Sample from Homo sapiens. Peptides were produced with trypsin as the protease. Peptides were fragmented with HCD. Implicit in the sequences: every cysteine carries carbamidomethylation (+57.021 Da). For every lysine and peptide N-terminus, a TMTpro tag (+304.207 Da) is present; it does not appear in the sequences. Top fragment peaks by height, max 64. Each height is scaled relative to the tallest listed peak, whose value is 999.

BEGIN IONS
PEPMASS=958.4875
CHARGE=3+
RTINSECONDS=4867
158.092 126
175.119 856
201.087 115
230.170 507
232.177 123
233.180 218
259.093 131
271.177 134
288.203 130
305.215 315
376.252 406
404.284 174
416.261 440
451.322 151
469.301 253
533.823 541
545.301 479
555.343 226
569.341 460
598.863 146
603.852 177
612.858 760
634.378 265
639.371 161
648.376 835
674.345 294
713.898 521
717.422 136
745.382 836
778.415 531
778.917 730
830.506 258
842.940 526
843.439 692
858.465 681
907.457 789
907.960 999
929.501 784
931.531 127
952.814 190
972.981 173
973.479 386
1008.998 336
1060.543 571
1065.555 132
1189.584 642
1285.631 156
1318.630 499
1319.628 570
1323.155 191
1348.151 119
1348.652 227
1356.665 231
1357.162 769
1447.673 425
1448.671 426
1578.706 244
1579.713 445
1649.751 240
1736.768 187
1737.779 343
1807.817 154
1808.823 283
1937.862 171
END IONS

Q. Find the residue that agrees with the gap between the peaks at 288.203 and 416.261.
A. The gap is 128.058, which matches glutamine (Q), residue mass 128.059.

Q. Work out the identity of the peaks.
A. 175.119 (y1 +R) | 288.203 (y2 +L) | 416.261 (y3 +Q) | 545.301 (y4 +E) | 674.345 (y5 +E) | 745.382 (y6 +A) | 858.465 (y7 +L) | 929.501 (y8 +A) | 1060.543 (y9 +M) | 1189.584 (y10 +E) | 1318.630 (y11 +E) | 1447.673 (y12 +E) | 1578.706 (y13 +M) | 1649.751 (y14 +A) | 1736.768 (y15 +S) | 1807.817 (y16 +A) | 376.252 (b1 +A) | 469.301 (b3^2+ +KE) | 533.823 (b4^2+ +E) | 569.341 (b5^2+ +A) | 612.858 (b6^2+ +S) | 648.376 (b7^2+ +A) | 713.898 (b8^2+ +M) | 778.415 (b9^2+ +E) | 842.940 (b10^2+ +E) | 907.457 (b11^2+ +E) | 972.981 (b12^2+ +M) | 158.092 (y1-17) | 271.177 (y2-17) | 603.852 (b6-18^2+) | 639.371 (b7-18^2+) | 952.814 (precursor-17^3+) | 201.087 (int(EA)) | 259.093 (int(EE)) | 305.215 (cleaved tag) | 778.917 (b9^2+ iso1) | 843.439 (b10^2+ iso1) | 907.960 (b11^2+ iso1) | 973.479 (b12^2+ iso1) | 1319.628 (y11 iso1) | 1448.671 (y12 iso1) | 1579.713 (y13 iso1) | 1737.779 (y15 iso1) | 1808.823 (y16 iso1)

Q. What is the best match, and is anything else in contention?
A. AKEEASAMEEEMALAEEQLR
Confidence in the match: confident, 99%

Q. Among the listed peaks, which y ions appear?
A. y1, y2, y3, y4, y5, y6, y7, y8, y9, y10, y11, y12, y13, y14, y15 and y16.

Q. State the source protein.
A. Pre-mRNA-splicing factor ATP-dependent RNA helicase PRP16 (DHX38, Q92620), residues 1165 to 1184.